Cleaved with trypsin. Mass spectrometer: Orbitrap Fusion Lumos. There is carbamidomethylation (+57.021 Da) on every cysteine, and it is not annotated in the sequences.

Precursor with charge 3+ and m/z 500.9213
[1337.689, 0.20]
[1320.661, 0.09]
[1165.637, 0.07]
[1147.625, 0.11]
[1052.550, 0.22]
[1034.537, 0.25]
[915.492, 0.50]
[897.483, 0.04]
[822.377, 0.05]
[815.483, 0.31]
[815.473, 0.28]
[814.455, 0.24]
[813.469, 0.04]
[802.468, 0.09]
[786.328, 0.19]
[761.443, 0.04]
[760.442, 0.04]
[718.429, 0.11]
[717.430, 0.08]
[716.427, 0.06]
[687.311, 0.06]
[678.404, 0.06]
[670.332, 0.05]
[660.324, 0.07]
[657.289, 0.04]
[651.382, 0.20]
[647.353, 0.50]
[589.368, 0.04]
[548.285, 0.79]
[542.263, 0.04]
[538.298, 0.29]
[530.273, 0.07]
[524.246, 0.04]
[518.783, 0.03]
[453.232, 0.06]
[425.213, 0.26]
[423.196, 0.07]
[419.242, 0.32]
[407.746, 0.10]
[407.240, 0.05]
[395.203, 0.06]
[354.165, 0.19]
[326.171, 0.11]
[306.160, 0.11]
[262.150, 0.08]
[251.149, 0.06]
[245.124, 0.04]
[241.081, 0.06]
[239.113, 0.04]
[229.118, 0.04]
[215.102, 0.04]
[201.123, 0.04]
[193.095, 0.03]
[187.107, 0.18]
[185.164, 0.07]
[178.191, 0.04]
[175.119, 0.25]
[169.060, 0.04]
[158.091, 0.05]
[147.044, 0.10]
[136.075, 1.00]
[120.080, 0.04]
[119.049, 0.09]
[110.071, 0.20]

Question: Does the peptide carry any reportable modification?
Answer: No, there is none to report.

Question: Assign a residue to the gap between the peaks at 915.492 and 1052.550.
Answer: Between the peaks lies a gap of 137.058, matching histidine (H), for which the residue mass is 137.059.

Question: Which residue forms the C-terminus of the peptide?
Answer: Arginine (R)

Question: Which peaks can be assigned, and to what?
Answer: 175.119 -> y1; 262.150 -> y2; 425.213 -> y3; 538.298 -> y4; 651.382 -> y5; 915.492 -> y7; 1052.550 -> y8; 1165.637 -> y9; 1337.689 -> y11; 687.311 -> b6; 158.091 -> y1-NH3; 245.124 -> y2-NH3; 897.483 -> y7-H2O; 1034.537 -> y8-H2O; 1147.625 -> y9-H2O; 1320.661 -> y11-NH3; 193.095 -> a2; 201.123 -> int(DL-CO); 229.118 -> int(DL); 239.113 -> int(HT); 251.149 -> int(LH); 423.196 -> int(GDLH); 110.071 -> imm(H); 136.075 -> imm(Y)

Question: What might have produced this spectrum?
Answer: YGDLHTYLLYSR
Estimated probability: 99%
Other contenders: n/a

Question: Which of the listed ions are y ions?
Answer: y1, y2, y3, y4, y5, y7, y8, y9 and y11.